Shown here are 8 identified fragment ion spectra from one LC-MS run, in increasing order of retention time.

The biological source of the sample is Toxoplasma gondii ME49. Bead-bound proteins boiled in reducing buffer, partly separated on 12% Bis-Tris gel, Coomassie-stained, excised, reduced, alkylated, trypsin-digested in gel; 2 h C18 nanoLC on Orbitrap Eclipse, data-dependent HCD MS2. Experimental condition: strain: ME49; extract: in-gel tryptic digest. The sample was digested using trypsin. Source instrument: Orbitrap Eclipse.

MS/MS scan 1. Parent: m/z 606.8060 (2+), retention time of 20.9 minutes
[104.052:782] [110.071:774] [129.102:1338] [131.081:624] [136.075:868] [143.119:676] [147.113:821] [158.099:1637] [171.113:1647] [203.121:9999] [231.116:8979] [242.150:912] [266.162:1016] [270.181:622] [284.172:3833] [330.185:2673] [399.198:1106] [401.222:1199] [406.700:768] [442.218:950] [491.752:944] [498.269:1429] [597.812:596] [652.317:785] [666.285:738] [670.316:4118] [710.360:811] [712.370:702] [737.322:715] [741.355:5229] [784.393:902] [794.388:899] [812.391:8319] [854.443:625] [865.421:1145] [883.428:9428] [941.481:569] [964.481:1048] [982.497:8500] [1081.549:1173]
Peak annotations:
ion	m/z
a2	203.121
y9	883.428
b2	231.116
y10	982.497
y8	812.391
y7	741.355
y6	670.316
y2	284.172
b3	330.185
int(VA)	171.113
y4	498.269
y1-H2O	129.102
b4	401.222
y9-H2O	865.421
y3	399.198
y10-H2O	964.481
y2-H2O	266.162
y9(2+)	442.218
y10(2+)	491.752
int(VAA)	242.150
y8-H2O	794.388
y1	147.113
imm M	104.052
imm H	110.071
y8(2+)	406.700
int(VA-CO)	143.119
int(VVA)	270.181
Suggested sequence: MVVAAAGDVDHK
Reliability: confident, 99%
Lower-ranked matches: nothing close
Modified residues: none | Molecular formula: C51H85N15O17S | Precursor mass error: +0.5 ppm | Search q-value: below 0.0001

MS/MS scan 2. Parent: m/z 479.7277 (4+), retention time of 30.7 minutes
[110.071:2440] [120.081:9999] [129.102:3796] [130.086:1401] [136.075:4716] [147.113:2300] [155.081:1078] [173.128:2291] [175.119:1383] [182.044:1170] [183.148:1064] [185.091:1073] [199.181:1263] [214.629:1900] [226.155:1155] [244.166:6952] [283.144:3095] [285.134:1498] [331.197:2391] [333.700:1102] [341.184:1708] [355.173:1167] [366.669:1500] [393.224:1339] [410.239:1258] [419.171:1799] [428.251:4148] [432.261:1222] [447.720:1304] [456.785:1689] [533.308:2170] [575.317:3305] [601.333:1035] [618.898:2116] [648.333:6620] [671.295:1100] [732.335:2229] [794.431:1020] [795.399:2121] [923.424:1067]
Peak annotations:
ion	m/z
imm F	120.081
y2	244.166
y4	428.251
y1-H2O	129.102
y5	575.317
y3	331.197
y1	147.113
y4(2+)	214.629
b3	419.171
y1-NH3	130.086
y4-H2O	410.239
b3-CH4SO	355.173
y2-H2O	226.155
b12(2+)	671.295
Suggested sequence: DM(+15.99)RPPSDKDGPEFPSPK
Reliability: probable, 90%
Lower-ranked matches: nothing close
Modified residues: oxidation on M2 | Molecular formula: C82H126N22O29S | Precursor mass error: +1.8 ppm | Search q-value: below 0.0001

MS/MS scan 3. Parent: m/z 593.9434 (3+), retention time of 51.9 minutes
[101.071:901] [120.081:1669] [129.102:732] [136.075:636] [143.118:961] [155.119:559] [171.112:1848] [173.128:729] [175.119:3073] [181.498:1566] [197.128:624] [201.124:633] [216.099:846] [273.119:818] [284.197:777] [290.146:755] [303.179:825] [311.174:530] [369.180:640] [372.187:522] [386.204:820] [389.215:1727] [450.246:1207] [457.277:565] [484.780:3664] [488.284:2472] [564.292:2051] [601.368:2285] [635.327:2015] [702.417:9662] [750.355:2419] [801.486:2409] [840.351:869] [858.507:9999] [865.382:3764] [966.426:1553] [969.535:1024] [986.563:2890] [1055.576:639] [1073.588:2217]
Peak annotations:
ion	m/z
y7	865.382
y1	175.119
y6	750.355
y4	564.292
y5	635.327
b2	171.112
imm F	120.081
y8	966.426
y3	450.246
a2	143.118
imm Q	101.071
y2	303.179
b3	284.197
Suggested sequence: VALADAGDTTDDANFQR
Reliability: confident, 99%
Lower-ranked matches: nothing close
Modified residues: none | Molecular formula: C73H114N22O30 | Precursor mass error: +0.7 ppm | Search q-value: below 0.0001

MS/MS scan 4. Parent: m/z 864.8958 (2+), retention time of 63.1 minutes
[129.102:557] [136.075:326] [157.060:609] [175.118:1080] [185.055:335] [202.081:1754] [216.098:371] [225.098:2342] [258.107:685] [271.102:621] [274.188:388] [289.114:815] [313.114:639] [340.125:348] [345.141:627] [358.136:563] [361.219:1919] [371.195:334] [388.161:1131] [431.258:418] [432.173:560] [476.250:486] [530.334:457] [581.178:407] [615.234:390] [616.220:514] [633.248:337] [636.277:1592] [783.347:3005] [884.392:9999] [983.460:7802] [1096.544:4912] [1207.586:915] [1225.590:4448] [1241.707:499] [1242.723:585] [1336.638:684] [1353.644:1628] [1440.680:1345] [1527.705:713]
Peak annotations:
ion	m/z
y7	884.392
y8	983.460
y9	1096.544
y10	1225.590
y6	783.347
y3	361.219
b2	202.081
y11	1353.644
y5	636.277
y12	1440.680
y1	175.118
y10-H2O	1207.586
b3	289.114
y13	1527.705
int(QE)	258.107
int(SQE)	345.141
b3-H2O	271.102
b4-H2O	358.136
int(SSQE)	432.173
b6-NH3	616.220
y4	476.250
b6-H2O	615.234
y2	274.188
int(SQ)	216.098
b6	633.248
b2-NH3	185.055
int(QEL)	371.195
Suggested sequence: SNSSQELVTFC(+57.02)DSVR
Reliability: confident, 99%
Lower-ranked matches: nothing close
Modified residues: carbamidomethylation on C11 | Molecular formula: C70H113N21O28S | Precursor mass error: -0.8 ppm | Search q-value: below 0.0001

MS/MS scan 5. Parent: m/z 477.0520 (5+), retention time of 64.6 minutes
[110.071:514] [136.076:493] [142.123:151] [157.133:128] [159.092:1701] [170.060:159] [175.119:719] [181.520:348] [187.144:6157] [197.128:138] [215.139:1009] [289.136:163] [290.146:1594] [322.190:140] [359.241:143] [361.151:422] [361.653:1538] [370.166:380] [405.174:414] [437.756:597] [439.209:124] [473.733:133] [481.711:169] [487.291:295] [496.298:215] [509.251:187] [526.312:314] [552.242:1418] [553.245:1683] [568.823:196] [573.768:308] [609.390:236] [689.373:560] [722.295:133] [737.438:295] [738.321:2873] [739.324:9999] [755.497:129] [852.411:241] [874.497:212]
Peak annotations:
ion	m/z
y1	175.119
y7(2+)	437.756
imm H	110.071
imm Y	136.076
b11(2+)	573.768
y8(2+)	487.291
y6	737.438
y5	609.390
y4	496.298
y7	874.497
y9(2+)	568.823
b10(2+)	509.251
y3	359.241
b3	322.190
b9(2+)	473.733
a2	157.133
Suggested sequence: ALHGPFHDAAEVYVHQIHALR
Reliability: probable, 90%
Lower-ranked matches: nothing close
Modified residues: none | Molecular formula: C109H161N33O28 | Precursor mass error: +2.0 ppm | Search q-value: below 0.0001

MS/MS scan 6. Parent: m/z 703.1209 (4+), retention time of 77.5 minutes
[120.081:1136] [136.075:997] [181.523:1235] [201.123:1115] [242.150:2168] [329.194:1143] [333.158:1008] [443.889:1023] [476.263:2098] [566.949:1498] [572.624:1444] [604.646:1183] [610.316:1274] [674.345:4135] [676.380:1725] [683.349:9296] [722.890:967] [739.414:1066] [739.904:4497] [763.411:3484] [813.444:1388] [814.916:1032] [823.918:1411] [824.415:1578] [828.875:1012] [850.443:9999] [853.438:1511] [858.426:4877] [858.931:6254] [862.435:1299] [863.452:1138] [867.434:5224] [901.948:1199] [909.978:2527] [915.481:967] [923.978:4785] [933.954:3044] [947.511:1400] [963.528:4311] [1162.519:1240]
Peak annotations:
ion	m/z
y8	850.443
b14(2+)	683.349
b18-H2O(2+) isotope	858.931
b18(2+)	867.434
b18-H2O(2+)	858.426
b19(2+)	923.978
y9	963.528
b14-H2O(2+)	674.345
y7	763.411
y4	476.263
y6	676.380
b17(2+) isotope	824.415
b17(2+)	823.918
y3	329.194
imm F	120.081
int(SL)	201.123
b17-H2O(2+)	814.916
y14(2+)	722.890
Suggested sequence: DRPPTSRPGAAATSPPSSLLSSSLFGPR
Reliability: probable, 90%
Lower-ranked matches: nothing close
Modified residues: none | Molecular formula: C121H197N37O40 | Precursor mass error: +0.9 ppm | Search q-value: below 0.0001

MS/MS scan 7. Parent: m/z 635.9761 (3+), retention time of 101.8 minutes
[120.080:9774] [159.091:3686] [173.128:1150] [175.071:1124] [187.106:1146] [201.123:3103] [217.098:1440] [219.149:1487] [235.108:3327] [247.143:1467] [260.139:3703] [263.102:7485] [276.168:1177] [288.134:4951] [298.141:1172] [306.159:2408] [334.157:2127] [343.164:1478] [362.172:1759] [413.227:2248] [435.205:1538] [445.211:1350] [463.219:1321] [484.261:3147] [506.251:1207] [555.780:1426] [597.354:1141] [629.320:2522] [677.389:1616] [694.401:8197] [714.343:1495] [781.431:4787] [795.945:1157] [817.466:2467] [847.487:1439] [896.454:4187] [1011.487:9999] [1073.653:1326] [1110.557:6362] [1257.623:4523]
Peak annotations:
ion	m/z
y9	1011.487
imm F	120.080
y6	694.401
b2	263.102
y10	1110.557
int(TW)	288.134
y7	781.431
y11	1257.623
y8	896.454
int(TW-CO)	260.139
imm W	159.091
a2	235.108
y4	484.261
int(VT)	201.123
y11(2+)	629.320
int(WF-CO)	306.159
y3	413.227
int(WF)	334.157
b3	362.172
int(TWF)	435.205
int(FV-CO)	219.149
int(FV)	247.143
y10(2+)	555.780
b4-H2O	445.211
b4	463.219
y9(2+)	506.251
y2	276.168
int(VT-CO)	173.128
y5	597.354
Suggested sequence: FDVTWFVDDSPLAHTR
Reliability: confident, 99%
Lower-ranked matches: nothing close
Modified residues: none | Molecular formula: C88H124N22O26 | Precursor mass error: +0.4 ppm | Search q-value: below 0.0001

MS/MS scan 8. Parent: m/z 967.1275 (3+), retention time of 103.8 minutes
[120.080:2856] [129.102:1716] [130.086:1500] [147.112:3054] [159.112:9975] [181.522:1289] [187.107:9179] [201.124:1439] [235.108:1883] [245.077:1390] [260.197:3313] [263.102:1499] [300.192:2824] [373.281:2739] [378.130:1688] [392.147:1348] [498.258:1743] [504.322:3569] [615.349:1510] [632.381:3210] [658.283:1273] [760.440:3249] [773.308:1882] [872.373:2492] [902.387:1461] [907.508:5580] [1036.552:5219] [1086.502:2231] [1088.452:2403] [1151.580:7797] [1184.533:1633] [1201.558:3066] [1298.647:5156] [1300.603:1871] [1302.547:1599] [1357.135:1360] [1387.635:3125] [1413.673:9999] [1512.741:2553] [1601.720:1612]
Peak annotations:
ion	m/z
y11	1413.673
a2	159.112
b2	187.107
y9	1151.580
y7	907.508
y8	1036.552
y10	1298.647
y4	504.322
y2	260.197
y6	760.440
y5	632.381
b13	1387.635
y1	147.112
imm F	120.080
b3	300.192
y3	373.281
y12	1512.741
int(DF-CO)	235.108
y22(2+)	1300.603
b5-H2O	498.258
y1-H2O	129.102
int(DFD)	378.130
b11-NH3	1184.533
b15	1601.720
y5-NH3	615.349
y1-NH3	130.086
int(DF)	263.102
int(LS)	201.124
int(DE)	245.077
y23(2+)	1357.135
int(FDE)	392.147
Suggested sequence: SVLSEVDKNNDGEVDFDEFQQMLLK
Reliability: confident, 99%
Lower-ranked matches: nothing close
Modified residues: none | Molecular formula: C125H195N31O46S | Precursor mass error: +0.5 ppm | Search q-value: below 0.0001